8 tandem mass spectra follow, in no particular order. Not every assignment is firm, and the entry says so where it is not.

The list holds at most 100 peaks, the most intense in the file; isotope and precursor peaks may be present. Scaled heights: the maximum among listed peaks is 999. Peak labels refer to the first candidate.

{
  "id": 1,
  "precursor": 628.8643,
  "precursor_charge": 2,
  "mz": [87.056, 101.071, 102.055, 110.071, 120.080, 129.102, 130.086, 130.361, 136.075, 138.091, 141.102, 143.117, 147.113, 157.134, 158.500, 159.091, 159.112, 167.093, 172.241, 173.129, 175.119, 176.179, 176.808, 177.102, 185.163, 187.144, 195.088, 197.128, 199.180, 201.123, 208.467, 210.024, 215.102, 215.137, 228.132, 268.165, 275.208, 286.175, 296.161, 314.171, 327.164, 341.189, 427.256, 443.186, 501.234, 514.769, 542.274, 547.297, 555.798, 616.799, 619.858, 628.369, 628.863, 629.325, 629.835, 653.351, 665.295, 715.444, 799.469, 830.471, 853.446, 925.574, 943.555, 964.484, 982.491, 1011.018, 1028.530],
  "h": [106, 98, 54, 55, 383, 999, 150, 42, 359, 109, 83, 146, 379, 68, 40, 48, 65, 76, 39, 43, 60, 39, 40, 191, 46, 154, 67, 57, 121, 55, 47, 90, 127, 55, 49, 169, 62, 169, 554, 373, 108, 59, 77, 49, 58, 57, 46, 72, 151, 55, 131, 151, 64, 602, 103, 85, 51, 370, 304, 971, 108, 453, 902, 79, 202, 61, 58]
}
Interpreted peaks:
- y1, 147.11
- y2, 275.21
- y6, 715.44
- y7, 830.47
- y8, 943.56
- b2, 215.10
- b3, 314.17
- b4, 427.26
- y1-18, 129.10
- y1-17, 130.09
- b3-18, 296.16
- b10-17^2+, 547.30
- a3, 286.18
- p-18^2+, 619.86
- p^2+, 628.86
- internal NI, 228.13
- internal DVNN, 443.19
- N immonium, 87.06
ID: [Formyl]-VSVIDVNNIKK
ID confidence: 0.70
Next best: VS[Formyl]VIDVNNIKK (0.20)
Positional isomers that this scan does not fully resolve.

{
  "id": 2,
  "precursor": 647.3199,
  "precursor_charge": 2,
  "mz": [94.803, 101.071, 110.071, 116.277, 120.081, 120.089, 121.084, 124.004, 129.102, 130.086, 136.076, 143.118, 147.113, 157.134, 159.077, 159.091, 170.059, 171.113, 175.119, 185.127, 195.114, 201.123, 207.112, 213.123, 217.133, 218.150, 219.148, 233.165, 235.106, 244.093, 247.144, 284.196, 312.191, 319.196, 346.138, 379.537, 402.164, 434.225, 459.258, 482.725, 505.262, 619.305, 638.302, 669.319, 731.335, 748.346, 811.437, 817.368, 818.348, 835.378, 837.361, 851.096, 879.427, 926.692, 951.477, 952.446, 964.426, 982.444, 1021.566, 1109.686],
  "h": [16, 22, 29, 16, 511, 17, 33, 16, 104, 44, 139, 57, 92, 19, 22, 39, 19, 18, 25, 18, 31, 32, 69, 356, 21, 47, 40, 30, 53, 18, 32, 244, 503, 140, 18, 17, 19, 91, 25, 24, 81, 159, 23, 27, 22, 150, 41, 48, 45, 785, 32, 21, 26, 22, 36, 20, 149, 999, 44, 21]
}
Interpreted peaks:
- y1, 147.11
- y2, 218.15
- y3, 319.20
- y4, 434.23
- y5, 505.26
- y6, 619.31
- y7, 748.35
- y8, 835.38
- y9, 982.44
- b2, 213.12
- b3, 312.19
- b4, 459.26
- y1-18, 129.10
- y1-17, 130.09
- y2-17, 201.12
- y8-18, 817.37
- y8-17, 818.35
- y9-18, 964.43
- y9-18^2+, 482.73
- b2-18, 195.11
- a2, 185.13
- a3, 284.20
- internal AV-28, 143.12
- internal AV, 171.11
- internal FS-28, 207.11
- internal VF-28, 219.15
- internal FS, 235.11
- internal EN, 244.09
- internal VF, 247.14
- internal SENA, 402.16
- F immonium, 120.08
- F immonium M+1, 121.08
ID: [Formyl]-IAVFSENADTAK
ID confidence: 0.90
Matched intensity: 86%
Residues whose order the peaks leave open: I1-A2

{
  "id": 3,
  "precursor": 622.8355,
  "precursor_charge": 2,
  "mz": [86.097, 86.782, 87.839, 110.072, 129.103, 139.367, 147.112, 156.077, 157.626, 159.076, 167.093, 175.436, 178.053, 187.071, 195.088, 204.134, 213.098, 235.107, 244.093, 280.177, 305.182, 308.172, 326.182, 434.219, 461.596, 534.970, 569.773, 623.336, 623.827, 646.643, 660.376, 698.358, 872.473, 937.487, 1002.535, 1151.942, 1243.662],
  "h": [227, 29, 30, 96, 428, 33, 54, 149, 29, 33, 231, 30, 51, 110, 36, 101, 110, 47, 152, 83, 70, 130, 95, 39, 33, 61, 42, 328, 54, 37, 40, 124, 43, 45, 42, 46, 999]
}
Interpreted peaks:
- y1, 147.11
- y2, 204.13
- y3, 305.18
- y4, 434.22
- y8, 937.49
- b1, 195.09
- b2, 308.17
- b5, 698.36
- y1-18, 129.10
- a1, 167.09
- a2, 280.18
- L/I immonium, 86.10
- H immonium, 110.07
ID: [Carbamidomethyl]-HIYNLIETGK
ID confidence: 0.75
Next best: H[Carbamidomethyl]IYNLIETGK (0.15)
Positional isomers that this scan does not fully resolve.

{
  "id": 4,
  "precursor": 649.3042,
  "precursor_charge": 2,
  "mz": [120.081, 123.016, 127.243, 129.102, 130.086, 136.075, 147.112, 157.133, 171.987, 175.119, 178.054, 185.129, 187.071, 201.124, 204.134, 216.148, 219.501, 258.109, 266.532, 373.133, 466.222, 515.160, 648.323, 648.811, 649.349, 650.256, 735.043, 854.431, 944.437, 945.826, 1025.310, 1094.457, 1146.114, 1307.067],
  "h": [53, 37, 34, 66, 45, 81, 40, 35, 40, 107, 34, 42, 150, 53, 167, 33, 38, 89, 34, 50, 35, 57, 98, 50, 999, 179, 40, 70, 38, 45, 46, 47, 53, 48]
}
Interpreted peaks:
- y1, 147.11
- y2, 204.13
- y8, 854.43
- b2, 187.07
- b3, 258.11
- b4, 373.13
- b11, 1094.46
- y1-18, 129.10
- y1-17, 130.09
ID: [Formyl]-GTADAGEHIVDGK
ID confidence: 0.75
Next best: GT[Formyl]ADAGEHIVDGK (0.15)
Positional isomers that this scan does not fully resolve.

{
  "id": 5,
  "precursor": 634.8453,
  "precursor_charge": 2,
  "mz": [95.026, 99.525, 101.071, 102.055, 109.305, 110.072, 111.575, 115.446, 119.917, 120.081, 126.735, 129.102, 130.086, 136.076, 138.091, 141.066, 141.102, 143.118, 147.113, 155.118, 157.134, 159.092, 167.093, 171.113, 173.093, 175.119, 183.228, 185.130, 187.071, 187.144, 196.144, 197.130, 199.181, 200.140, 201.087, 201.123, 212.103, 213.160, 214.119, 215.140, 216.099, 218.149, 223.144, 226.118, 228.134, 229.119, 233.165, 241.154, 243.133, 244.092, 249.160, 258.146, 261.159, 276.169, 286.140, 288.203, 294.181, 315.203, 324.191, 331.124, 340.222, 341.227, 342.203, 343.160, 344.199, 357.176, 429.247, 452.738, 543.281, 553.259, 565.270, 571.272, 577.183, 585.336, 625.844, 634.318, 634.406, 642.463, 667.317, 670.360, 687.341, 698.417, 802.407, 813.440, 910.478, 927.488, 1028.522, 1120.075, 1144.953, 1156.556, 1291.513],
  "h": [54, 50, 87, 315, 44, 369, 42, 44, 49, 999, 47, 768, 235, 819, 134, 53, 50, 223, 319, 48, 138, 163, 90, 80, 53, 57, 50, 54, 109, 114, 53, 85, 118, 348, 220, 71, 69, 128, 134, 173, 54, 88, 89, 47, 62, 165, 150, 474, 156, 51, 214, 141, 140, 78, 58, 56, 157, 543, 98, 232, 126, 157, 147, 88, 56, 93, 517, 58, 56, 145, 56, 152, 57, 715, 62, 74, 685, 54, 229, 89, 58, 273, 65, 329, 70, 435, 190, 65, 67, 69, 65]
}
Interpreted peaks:
- y1, 147.11
- y2, 218.15
- y3, 315.20
- y4, 429.25
- y6, 585.34
- y7, 698.42
- y8, 813.44
- y9, 927.49
- y10, 1028.52
- b2, 241.15
- b3, 342.20
- b5, 571.27
- y1-18, 129.10
- y1-17, 130.09
- y2-18, 200.14
- y2-17, 201.12
- b2-18, 223.14
- b3-18, 324.19
- b5-18, 553.26
- a2, 213.16
- a5, 543.28
- p-18^2+, 625.84
- internal DLG, 286.14
- internal TND, 331.12
- internal NDL, 343.16
ID: [Formyl]-VLTNDLGVNPAK
ID confidence: 0.85
Matched intensity: 43%
Residues whose order the peaks leave open: V1-L2, G7-V8

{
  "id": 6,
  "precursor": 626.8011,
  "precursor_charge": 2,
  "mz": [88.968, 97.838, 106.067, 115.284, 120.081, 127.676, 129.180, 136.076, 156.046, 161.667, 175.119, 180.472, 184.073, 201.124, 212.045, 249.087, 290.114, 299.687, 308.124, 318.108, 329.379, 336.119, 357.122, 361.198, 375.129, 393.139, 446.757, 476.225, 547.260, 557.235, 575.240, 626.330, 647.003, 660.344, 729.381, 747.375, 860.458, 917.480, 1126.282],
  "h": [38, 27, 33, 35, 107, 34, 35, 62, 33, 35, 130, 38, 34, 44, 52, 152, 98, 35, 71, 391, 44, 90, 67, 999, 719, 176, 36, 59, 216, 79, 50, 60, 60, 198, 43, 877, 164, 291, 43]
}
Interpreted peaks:
- y1, 175.12
- y2, 361.20
- y3, 476.23
- y4, 547.26
- y5, 660.34
- y6, 747.38
- y7, 860.46
- y8, 917.48
- b2, 249.09
- b3, 336.12
- b4, 393.14
- b3-18, 318.11
- b4-18, 375.13
- b6-18, 575.24
- a3, 308.12
- internal LS, 201.12
- Y immonium, 136.08
ID: [Formyl]-YGSGLSLADWR
ID confidence: 0.90
Matched intensity: 81%
Residues whose order the peaks leave open: Y1-G2

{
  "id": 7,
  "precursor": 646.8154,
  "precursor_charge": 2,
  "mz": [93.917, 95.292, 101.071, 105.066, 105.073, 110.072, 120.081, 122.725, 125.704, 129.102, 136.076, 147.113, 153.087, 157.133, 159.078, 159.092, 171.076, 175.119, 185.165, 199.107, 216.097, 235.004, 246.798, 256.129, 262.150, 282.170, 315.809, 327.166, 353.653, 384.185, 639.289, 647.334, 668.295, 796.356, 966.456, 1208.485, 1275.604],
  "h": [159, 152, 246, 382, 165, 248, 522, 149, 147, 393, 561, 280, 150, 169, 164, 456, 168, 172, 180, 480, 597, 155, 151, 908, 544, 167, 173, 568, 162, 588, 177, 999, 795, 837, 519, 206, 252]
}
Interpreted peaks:
- y1, 175.12
- y2, 262.15
- y5, 668.30
- y6, 796.36
- y8, 966.46
- b2, 199.11
- b3, 256.13
- b4, 327.17
- b5, 384.19
- Q immonium, 101.07
- Y immonium, 136.08
ID: [Formyl]-IGGAGLQYQDSR
ID confidence: 0.90
Matched intensity: 47%
Residues whose order the peaks leave open: I1-G2, Y8-D10

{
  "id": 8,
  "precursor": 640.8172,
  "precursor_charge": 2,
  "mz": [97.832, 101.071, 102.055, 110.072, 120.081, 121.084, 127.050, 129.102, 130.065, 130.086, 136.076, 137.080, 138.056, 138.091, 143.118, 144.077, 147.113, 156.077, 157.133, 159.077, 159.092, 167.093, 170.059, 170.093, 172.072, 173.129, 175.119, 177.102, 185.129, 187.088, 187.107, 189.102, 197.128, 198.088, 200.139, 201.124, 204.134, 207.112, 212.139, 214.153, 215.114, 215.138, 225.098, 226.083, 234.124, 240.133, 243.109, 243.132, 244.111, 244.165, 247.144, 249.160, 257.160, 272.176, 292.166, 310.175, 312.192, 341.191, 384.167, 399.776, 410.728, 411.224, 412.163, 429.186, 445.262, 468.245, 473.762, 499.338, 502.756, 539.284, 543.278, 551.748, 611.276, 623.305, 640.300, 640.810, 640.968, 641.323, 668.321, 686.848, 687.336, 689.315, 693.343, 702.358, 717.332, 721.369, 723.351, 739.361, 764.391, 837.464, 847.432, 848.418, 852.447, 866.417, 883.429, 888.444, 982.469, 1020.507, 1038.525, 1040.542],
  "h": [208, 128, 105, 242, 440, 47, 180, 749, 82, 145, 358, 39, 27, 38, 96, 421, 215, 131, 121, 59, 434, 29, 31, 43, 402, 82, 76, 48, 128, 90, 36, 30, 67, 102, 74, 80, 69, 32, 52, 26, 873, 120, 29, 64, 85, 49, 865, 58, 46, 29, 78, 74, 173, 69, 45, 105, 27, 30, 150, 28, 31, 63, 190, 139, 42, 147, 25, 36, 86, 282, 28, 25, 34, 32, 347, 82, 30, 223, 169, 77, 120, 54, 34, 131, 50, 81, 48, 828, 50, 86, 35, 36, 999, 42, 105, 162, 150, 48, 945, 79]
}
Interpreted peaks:
- y1, 147.11
- y2, 310.18
- y3, 411.22
- y4, 468.25
- y5, 539.28
- y6, 668.32
- y7, 739.36
- y8, 852.45
- y9, 1038.53
- b1, 172.07
- b2, 243.11
- b3, 429.19
- y1-18, 129.10
- y1-17, 130.09
- y2-18, 292.17
- y9-18, 1020.51
- b2-18, 225.10
- b2-17, 226.08
- b3-17, 412.16
- a1, 144.08
- a2, 215.11
- internal IA-28, 157.13
- internal GT, 159.08
- internal IA, 185.13
- E immonium, 102.06
- Y immonium, 136.08
- W immonium, 159.09
- Y immonium M+1, 137.08
- b2 M+1, 244.11
ID: [Carbamidomethyl]-NAWIAEAGTYK
ID confidence: 0.85
Matched intensity: 60%
Residues whose order the peaks leave open: none

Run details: The sample under study is from Flavobacterium johnsoniae. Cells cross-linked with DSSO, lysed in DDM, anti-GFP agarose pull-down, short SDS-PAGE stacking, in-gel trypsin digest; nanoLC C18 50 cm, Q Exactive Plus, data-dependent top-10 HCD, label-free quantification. Proteins were digested with trypsin. Instrument | Q Exactive Plus. The software merged each recognised isotope cluster into one peak at charge 1.